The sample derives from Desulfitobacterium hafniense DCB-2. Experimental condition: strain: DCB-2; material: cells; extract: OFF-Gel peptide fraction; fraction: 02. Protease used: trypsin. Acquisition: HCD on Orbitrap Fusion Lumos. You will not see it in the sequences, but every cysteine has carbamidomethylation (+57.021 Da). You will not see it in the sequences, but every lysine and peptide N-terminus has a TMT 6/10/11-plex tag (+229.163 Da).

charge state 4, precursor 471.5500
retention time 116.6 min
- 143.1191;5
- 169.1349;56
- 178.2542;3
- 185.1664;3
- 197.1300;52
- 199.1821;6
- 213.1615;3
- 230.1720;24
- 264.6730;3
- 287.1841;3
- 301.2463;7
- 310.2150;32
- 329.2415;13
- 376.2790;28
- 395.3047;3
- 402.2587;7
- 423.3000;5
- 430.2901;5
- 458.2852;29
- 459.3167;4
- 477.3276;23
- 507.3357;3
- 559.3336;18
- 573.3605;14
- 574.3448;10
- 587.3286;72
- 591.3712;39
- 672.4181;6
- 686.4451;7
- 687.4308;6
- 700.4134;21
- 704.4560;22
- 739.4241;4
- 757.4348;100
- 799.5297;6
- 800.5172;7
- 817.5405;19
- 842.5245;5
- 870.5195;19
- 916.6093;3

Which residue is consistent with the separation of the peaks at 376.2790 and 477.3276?
The separation is 101.0486, consistent with threonine (T) at residue mass 101.0477.

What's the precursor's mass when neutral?
In daltons, 1882.171, from (m/z − 1.00728) × 4.

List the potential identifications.
1) VEELGIPVLLNTK | almost certain

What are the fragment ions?
m/z 169.13: internal-PV-CO
m/z 185.17: internal-VL-CO
m/z 197.13: internal-PV
m/z 213.16: internal-VL
m/z 230.17: cleaved tag
m/z 287.18: y3-H2O^2
m/z 301.25: a1
m/z 310.22: internal-IPV
m/z 329.24: b1
m/z 376.28: y1
m/z 423.30: internal-IPVL
m/z 430.29: a2
m/z 458.29: b2
m/z 459.32: y2-H2O
m/z 477.33: y2
m/z 507.34: y7^2
m/z 559.33: a3
m/z 573.36: y3-H2O
m/z 574.34: y3-NH3
m/z 587.33: b3
m/z 591.37: y3
m/z 672.42: a4
m/z 686.45: y4-H2O
m/z 687.43: y4-NH3
m/z 700.41: b4
m/z 704.46: y4
m/z 739.42: b5-H2O
m/z 757.43: b5
m/z 799.53: y5-H2O
m/z 800.52: y5-NH3
m/z 817.54: y5
m/z 842.52: a6
m/z 870.52: b6
m/z 916.61: y6

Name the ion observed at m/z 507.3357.
The peak at m/z 507.3357 is y7^2: the last 7 residues (PVLLNTK), charge 2+.